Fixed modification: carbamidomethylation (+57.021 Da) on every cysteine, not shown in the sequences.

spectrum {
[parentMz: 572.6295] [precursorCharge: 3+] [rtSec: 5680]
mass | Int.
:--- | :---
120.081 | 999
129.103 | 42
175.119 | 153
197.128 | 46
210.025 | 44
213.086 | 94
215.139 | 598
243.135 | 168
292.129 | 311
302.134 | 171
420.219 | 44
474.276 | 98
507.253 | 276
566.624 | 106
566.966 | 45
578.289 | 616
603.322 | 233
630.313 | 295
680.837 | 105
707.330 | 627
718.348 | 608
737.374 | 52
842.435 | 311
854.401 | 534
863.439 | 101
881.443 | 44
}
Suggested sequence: ELLTHGFTVDENGRK (confident, 99%)
Mods: none
Error: +1.6 ppm
Intensity explained: 59%
Backbone bonds with an ion: 7 of 14
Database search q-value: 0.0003
From protein: Isoleucine--tRNA ligase (ileS, Q88Q92)
Protein positions: 594-608
Measured neutral mass: 1714.867 Da
Order taken from the database: E1-L2, H5-V9, N12-G13, R14-K15
Fragment ions: y4 474.276, y5 603.322, y6 718.348, y11++ 630.313, y12++ 680.837, y13++ 737.374, b2 243.135, b13++ 707.330, y1-H2O 129.103, b8-H2O 881.443, a2 215.139, prec-H2O+++ 566.624, immonium F 120.081
Further peaks fit a co-eluting peptide: SGFFEASGTSR/2 at m/z 573.27, with y1 175.119, b3 292.129, y4 420.219, y5 507.253, y6 578.289, y8 854.401

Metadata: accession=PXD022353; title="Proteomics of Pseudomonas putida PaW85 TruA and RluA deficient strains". Taxon: Pseudomonas putida KT2440. The study asks how loss of the tRNA pseudouridine synthases TruA or RluA changes the proteome of Pseudomonas putida, in relation to an elevated mutation frequency. Wild-type, truA deletion and rluA deletion strains were grown in three independent cultures each to mid-log phase and compared by label-free whole-cell proteomics. Cleaved with trypsin. The data come from LTQ Orbitrap XL.